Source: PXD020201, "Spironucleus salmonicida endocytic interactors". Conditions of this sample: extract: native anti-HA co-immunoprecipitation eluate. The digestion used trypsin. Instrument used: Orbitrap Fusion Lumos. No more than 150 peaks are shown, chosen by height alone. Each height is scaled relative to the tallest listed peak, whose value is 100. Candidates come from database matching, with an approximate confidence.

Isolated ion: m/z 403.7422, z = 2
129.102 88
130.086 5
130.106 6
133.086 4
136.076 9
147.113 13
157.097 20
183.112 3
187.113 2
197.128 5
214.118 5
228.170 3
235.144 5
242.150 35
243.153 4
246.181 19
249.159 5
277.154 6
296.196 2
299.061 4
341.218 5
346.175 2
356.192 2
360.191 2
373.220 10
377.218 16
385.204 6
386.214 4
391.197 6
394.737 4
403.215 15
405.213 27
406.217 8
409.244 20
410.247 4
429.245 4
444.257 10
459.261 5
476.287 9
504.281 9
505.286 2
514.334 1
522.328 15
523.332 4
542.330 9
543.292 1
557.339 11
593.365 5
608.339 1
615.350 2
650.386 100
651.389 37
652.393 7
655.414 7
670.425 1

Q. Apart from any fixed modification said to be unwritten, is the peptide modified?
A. Modifications to report: none.

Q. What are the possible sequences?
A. GVGALYVK (99%)

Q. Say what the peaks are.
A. 129.102: a2 | 130.086: y1-NH3 | 130.106: a2 iso1 | 136.076: Y immonium | 147.113: y1 | 157.097: b2 | 214.118: b3 | 228.170: y2-H2O | 242.150: int(GAL) | 243.153: int(GAL) iso1 | 246.181: y2 | 249.159: int(LY-CO) | 277.154: int(LY) | 341.218: int(VGAL) | 394.737: p-H2O²⁺ | 405.213: int(GALY) | 406.217: int(GALY) iso1 | 409.244: y3 | 410.247: y3 iso1 | 522.328: y4 | 523.332: y4 iso1 | 543.292: b6-H2O | 593.365: y5 | 650.386: y6 | 651.389: y6 iso1 | 652.393: y6 iso2
Apparently also in the isolation window: KTQAIILAPTR (3+), giving 373.220: y3 | 429.245: b4 | 444.257: y4 | 542.330: b5 | 557.339: y5 | 655.414: b6 | 670.425: y6